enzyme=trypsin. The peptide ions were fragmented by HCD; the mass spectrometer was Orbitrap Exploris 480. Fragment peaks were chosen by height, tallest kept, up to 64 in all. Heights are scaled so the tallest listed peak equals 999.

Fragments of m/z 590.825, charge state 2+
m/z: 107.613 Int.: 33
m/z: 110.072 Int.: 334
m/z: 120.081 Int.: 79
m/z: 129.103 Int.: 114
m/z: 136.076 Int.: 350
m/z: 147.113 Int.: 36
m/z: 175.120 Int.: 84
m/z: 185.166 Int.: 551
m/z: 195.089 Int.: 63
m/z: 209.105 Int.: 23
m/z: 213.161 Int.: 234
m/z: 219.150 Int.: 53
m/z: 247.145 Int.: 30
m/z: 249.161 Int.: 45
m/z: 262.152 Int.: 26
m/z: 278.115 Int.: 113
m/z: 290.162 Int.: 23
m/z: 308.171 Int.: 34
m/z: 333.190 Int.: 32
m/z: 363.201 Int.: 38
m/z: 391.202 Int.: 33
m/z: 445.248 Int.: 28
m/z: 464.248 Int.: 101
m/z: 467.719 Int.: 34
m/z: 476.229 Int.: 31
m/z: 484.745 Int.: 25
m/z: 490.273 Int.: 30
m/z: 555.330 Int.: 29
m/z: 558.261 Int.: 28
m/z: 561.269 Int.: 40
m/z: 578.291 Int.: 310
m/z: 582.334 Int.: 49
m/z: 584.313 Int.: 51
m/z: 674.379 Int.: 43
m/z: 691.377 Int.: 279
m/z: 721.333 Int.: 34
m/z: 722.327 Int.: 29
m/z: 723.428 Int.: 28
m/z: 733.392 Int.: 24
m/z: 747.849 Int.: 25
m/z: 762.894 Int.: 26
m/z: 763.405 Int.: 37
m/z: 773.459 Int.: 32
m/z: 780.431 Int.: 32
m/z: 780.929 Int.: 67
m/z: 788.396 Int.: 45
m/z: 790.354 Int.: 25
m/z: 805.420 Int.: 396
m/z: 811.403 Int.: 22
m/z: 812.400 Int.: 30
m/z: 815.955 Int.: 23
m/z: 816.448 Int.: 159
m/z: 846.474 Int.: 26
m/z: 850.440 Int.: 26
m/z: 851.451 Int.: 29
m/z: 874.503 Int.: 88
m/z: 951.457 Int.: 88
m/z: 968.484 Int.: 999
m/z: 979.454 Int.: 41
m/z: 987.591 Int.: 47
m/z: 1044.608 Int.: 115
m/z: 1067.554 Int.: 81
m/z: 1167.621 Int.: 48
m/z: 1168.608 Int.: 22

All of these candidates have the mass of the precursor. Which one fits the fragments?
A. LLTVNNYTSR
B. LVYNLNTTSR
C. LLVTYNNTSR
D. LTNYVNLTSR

Which one? B, LVYNLNTTSR.

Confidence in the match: confident
Assigned peaks:
y1	175.120
y2	262.152
y3	363.201
y4	464.248
y5	578.291
y6	691.377
y7	805.420
y8	968.484
y8++	484.745
y9	1067.554
b2	213.161
b4	490.273
y5-NH3	561.269
y7-NH3	788.396
y8-NH3	951.457
y8-NH3++	476.229
a2	185.166
int YN	278.115
int YNL	391.202
imm(Y)	136.076
Further peaks fit a co-eluting peptide: HGITVIIDSAR (2+, m/z 591.34): b2 195.089, b3 308.171, y3 333.190, y7 773.459, y8 874.503, y9 987.591, y10 1044.608